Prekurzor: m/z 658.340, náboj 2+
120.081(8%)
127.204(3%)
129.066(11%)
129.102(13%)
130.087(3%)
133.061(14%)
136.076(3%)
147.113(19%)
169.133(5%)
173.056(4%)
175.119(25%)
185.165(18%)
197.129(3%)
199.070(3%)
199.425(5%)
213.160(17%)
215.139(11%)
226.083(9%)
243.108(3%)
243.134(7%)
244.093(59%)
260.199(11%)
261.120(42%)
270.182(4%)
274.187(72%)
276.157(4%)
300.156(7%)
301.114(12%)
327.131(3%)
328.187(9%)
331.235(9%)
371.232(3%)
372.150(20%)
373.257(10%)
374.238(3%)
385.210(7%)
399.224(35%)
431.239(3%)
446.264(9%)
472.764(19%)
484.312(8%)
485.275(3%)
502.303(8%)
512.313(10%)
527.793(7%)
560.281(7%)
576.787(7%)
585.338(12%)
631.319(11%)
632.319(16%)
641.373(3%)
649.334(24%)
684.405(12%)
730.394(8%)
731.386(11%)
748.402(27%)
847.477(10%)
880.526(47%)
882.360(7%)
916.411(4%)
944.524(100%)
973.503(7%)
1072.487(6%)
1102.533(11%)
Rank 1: AGDQPVVM(+15.99)QNLK (high)
Elemental formula: C55H94N16O19S | Bond coverage: 10 of 11 | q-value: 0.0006 | Source protein: L-tyrosine decarboxylase (mfnA, A0A2B4T0Y8) | Measured neutral mass: 1314.665 Da | Residues whose order the peaks leave open: A1-G2
Matched peaks:
147.113: y1
260.199: y2
374.238: y3
502.303: y4
649.334: y5
748.402: y6
847.477: y7
944.524: y8
472.764: y8(2+)
129.066: b2
244.093: b3
372.150: b4
129.102: y1-H2O
130.087: y1-NH3
485.275: y4-NH3
585.338: y5-CH4SO
632.319: y5-NH3
684.405: y6-CH4SO
731.386: y6-NH3
880.526: y8-CH4SO
226.083: b3-H2O
301.114: int GDQ

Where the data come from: This one is from Stylophora pistillata. Conditions of this sample: material: whole body tissue; treatment: seawater pCO2 ~480 ppm (control); time: 62 days; medium: seawater at 28 C; method: Q Exactive HF, label-free. Digestion protease: trypsin. The spectra were recorded with HCD fragmentation.